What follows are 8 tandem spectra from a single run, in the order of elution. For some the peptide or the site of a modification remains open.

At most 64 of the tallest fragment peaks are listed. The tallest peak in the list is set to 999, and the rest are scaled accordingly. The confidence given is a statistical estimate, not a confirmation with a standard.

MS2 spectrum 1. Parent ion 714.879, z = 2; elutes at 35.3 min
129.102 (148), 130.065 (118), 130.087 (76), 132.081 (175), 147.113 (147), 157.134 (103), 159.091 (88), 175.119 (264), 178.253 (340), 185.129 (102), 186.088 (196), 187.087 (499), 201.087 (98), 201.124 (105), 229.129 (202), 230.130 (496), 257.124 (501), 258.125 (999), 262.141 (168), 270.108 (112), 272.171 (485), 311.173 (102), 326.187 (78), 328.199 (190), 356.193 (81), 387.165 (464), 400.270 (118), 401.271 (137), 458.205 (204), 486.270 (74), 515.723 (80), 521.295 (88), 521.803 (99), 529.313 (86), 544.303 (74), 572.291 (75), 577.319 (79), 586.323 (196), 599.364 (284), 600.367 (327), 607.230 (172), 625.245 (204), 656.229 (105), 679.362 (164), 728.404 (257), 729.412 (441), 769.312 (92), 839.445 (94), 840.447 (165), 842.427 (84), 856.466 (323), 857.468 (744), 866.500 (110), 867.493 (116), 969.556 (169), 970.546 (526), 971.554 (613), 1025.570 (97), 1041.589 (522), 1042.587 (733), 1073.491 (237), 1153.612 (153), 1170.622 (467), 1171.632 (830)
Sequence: AWEALQEAQKPR via the M+2 peak
Certainty: 0.99
Neutral mass: 1427.743 Da (M+2 peak)
Stretches of unproven order: A1-W2, A8-Q9
Identified fragments:
159.091 → immonium W
175.119 → y1
230.130 → a2
258.125 → b2
272.171 → y2
328.199 → internal AQK
356.193 → y6-NH3²⁺
387.165 → b3
400.270 → y3
458.205 → b4
599.364 → y5
600.367 → y5 M+1
728.404 → y6
729.412 → y6 M+1
839.445 → y7-NH3
840.447 → y7-NH3 M+1
856.466 → y7
857.468 → y7 M+1
969.556 → y8

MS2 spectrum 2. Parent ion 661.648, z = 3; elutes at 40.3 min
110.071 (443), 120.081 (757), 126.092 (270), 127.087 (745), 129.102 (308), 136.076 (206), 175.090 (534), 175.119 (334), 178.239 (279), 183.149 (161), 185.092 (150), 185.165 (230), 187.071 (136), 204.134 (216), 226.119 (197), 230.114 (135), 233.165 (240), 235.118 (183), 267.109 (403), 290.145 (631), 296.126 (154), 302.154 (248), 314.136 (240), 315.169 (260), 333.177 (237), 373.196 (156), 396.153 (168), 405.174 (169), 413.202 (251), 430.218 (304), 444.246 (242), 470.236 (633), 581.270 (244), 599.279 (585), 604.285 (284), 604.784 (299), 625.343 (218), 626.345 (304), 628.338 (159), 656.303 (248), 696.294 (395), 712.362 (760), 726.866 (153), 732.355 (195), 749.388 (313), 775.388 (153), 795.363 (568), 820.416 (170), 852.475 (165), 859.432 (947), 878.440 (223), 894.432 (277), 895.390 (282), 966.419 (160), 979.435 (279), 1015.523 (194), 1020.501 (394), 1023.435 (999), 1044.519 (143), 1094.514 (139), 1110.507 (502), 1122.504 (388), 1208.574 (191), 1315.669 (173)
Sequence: AMDNPHGTAAGVFLEHEGK via the M+2 peak
Certainty: 0.99
Neutral mass: 1981.922 Da (M+2 peak)
Stretches of unproven order: A1-N4, G7-A10, G18-K19
Identified fragments:
110.071 → immonium H
120.081 → immonium F
129.102 → y1-H2O
175.090 → a2
187.071 → internal EG
204.134 → y2
230.114 → internal GTA
235.118 → internal PH
267.109 → internal EH
315.169 → y3-H2O
333.177 → y3
396.153 → internal EHE
430.218 → y7²⁺
470.236 → y4
581.270 → y5-H2O
599.279 → y5
712.362 → y6
726.866 → y14²⁺
775.388 → y15²⁺
859.432 → y7
966.419 → b10
1015.523 → y9
1023.435 → b11
1122.504 → b12
1315.669 → y13

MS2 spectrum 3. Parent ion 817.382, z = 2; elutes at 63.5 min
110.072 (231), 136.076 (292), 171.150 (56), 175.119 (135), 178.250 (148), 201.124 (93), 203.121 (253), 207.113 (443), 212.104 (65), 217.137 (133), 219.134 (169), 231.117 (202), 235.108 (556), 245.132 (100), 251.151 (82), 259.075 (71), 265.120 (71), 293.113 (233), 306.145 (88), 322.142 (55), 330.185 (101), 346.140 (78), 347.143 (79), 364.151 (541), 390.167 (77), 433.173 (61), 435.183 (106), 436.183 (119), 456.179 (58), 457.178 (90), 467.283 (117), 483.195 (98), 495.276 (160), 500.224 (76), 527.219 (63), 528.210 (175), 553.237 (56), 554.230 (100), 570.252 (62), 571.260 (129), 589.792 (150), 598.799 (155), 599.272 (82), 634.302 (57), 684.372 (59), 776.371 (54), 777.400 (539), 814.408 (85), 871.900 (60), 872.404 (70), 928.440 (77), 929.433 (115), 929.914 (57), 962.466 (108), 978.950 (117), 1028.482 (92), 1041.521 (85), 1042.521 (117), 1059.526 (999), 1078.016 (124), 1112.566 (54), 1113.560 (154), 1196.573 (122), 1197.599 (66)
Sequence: EM(+15.99)MLAIDEPVPESR via the M+1 peak
Certainty: 0.35
Competing matches: EMM(+15.99)LAIDEPVPESR via the M+1 peak, probability 0.05
Localization is not certain.
Neutral mass: 1632.749 Da (M+1 peak)
Identified fragments (top candidate):
175.119 → y1
259.075 → b2-H2O
684.372 → y6
928.440 → y8
1041.521 → y9
1042.521 → y9 M+1
1112.566 → y10
1113.560 → y10 M+1

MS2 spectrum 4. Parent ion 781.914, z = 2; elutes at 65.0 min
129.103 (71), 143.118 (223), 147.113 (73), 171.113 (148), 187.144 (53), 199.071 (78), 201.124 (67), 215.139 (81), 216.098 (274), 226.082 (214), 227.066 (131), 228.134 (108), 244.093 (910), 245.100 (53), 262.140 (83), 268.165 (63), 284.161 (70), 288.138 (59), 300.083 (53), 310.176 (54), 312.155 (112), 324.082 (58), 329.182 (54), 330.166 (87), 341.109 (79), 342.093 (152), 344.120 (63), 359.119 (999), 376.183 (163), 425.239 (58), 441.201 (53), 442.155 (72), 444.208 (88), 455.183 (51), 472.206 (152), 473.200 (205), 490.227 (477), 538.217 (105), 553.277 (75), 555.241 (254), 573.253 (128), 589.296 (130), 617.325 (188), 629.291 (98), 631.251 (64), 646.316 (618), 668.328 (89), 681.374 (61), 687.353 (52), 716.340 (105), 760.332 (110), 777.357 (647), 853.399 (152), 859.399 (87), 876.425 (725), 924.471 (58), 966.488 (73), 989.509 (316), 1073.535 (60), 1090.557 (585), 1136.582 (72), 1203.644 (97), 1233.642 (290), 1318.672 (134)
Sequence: AVGTPGLIHYGWYK via the M+1 peak
Certainty: 0.90
Neutral mass: 1561.813 Da (M+1 peak)
Stretches of unproven order: A1-V2, G6-L7, G11-W12
Identified fragments:
129.103 → y1-H2O
143.118 → a2
147.113 → y1
171.113 → b2
228.134 → b3
310.176 → y2
329.182 → b4
553.277 → y4
617.325 → y10²⁺
687.353 → y12-H2O²⁺
716.340 → y5
853.399 → y6
966.488 → y7
1136.582 → y9
1233.642 → y10

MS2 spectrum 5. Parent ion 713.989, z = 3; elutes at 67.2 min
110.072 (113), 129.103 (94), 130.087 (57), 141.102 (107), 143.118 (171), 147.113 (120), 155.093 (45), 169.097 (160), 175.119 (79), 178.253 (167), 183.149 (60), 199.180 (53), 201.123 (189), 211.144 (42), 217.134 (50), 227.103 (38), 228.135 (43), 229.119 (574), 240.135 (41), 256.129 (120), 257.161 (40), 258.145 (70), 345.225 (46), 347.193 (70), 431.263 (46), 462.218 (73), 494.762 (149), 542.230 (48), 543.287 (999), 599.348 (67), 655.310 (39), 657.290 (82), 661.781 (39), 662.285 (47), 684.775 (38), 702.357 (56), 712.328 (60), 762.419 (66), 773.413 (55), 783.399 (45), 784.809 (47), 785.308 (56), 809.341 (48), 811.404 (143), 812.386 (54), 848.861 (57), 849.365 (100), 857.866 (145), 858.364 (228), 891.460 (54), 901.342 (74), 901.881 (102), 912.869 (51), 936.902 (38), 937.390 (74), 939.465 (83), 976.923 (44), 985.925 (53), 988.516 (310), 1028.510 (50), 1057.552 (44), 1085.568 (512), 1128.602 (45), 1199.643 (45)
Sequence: GLPASPGAASGQVVFDADDAEK with a calcium ion in place of two protons (+37.947 Da) (unlocalised)
Certainty: 0.40
Neutral mass: 2138.945 Da
Identified fragments:
129.103 → y1-H2O
130.087 → y1-NH3
143.118 → a2
147.113 → y1
258.145 → y2-H2O
347.193 → y3
462.218 → y4
657.290 → y20³⁺
809.341 → y16²⁺
848.861 → y17-H2O²⁺
849.365 → y17-H2O²⁺ M+1
857.866 → y17²⁺
858.364 → y17²⁺ M+1
936.902 → y19²⁺

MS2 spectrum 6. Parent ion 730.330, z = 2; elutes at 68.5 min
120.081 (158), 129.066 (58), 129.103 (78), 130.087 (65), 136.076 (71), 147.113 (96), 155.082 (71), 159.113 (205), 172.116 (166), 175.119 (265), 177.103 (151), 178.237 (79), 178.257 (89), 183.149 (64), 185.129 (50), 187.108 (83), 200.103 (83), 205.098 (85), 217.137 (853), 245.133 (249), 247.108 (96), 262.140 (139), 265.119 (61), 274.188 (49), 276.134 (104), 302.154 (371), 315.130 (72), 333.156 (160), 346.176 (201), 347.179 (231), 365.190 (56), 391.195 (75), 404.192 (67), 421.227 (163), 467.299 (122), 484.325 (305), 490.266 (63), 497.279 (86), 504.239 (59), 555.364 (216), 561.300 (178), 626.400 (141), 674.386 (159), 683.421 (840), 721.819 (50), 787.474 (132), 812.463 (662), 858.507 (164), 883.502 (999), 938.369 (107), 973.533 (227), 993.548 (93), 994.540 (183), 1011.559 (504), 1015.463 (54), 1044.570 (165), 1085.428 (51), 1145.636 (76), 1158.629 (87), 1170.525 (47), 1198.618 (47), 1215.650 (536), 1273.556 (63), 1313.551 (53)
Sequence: SVEEGLGEDFIDK, carrying a sodium ion in place of a proton (+21.982 Da) at an undetermined site
Certainty: 0.40
Neutral mass: 1458.645 Da
Identified fragments:
120.081 → immonium F
129.103 → y1-H2O
130.087 → y1-NH3
147.113 → y1
159.113 → a2
187.108 → b2
262.140 → y2
721.819 → precursor-NH3²⁺
938.369 → b9
1015.463 → y9
1085.428 → b10
1273.556 → y11
1313.551 → b12

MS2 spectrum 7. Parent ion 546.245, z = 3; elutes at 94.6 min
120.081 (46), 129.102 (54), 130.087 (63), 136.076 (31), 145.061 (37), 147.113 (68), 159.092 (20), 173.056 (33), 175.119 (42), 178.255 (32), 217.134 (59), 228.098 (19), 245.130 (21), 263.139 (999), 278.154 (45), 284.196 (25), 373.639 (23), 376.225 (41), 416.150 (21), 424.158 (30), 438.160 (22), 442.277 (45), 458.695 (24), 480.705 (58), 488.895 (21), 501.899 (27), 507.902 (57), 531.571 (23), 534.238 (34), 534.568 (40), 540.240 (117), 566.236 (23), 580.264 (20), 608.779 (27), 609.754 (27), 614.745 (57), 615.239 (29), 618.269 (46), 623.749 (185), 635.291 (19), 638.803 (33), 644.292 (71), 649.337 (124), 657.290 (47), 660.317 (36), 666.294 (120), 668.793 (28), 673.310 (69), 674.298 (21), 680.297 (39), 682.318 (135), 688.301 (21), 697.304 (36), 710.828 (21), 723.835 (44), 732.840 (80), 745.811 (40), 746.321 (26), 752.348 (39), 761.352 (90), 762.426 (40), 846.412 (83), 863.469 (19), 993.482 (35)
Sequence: DGTSVEFTIGSNIMK and a calcium ion in place of two protons (+37.947 Da), position not fixed by the fragments
Certainty: 0.90
Organism: Moorella thermoacetica
Neutral mass: 1635.713 Da
Identified fragments:
120.081 → immonium F
129.102 → y1-H2O
130.087 → y1-NH3
145.061 → a2
147.113 → y1
173.056 → b2
278.154 → y2
488.895 → y13³⁺
507.902 → y14³⁺
540.240 → precursor-H2O³⁺
580.264 → y10-H2O²⁺
638.803 → y11²⁺
649.337 → y6
673.310 → y12-H2O²⁺
682.318 → y12²⁺
723.835 → y13-H2O²⁺
732.840 → y13²⁺
752.348 → y14-H2O²⁺
761.352 → y14²⁺
762.426 → y7
863.469 → y8

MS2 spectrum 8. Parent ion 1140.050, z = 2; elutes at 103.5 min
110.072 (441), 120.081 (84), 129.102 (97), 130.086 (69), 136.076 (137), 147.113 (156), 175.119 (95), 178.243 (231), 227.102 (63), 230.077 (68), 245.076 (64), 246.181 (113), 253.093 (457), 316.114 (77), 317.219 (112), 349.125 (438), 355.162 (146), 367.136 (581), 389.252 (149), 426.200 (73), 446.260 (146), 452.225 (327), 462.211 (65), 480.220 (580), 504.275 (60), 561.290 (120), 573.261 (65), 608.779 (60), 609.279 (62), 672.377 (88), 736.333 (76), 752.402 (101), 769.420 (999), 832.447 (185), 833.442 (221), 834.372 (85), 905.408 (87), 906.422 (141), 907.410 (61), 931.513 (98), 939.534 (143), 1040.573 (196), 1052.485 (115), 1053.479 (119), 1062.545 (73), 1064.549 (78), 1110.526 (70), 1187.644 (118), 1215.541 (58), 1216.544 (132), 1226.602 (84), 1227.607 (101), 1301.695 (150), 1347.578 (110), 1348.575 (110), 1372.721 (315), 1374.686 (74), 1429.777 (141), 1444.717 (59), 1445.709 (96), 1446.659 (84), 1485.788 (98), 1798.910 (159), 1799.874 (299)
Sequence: HDNLPEQAFYMVGTIDEAVK via the M+2 peak
Certainty: 0.99
Neutral mass: 2278.085 Da (M+2 peak)
Stretches of unproven order: H1-D2, P5-Q7, G13-I15
Identified fragments:
110.072 → immonium H
120.081 → immonium F
129.102 → y1-H2O
130.086 → y1-NH3
136.076 → immonium Y
147.113 → y1
227.102 → internal PE
230.077 → internal DN
245.076 → internal DE
246.181 → y2
253.093 → b2
316.114 → internal DEA
317.219 → y3
349.125 → b3-H2O
355.162 → internal PEQ
367.136 → b3
426.200 → internal PEQA
446.260 → y4
452.225 → a4
462.211 → b4-H2O
480.220 → b4
561.290 → y5
736.333 → internal PEQAFY
832.447 → y8
834.372 → b7
905.408 → b8
907.410 → b16-H2O²⁺
931.513 → y9
1052.485 → b9
1053.479 → b9 M+1
1062.545 → y10
1215.541 → b10
1216.544 → b10 M+1

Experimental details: Species sampled: Moorella thermoacetica ATCC 39073. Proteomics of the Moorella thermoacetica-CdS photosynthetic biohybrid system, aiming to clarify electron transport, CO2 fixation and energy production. Conditions of this sample: strain: ATCC 39073. Digestion enzyme: trypsin. Acquisition details: instrument Orbitrap Fusion Lumos, fragmentation HCD.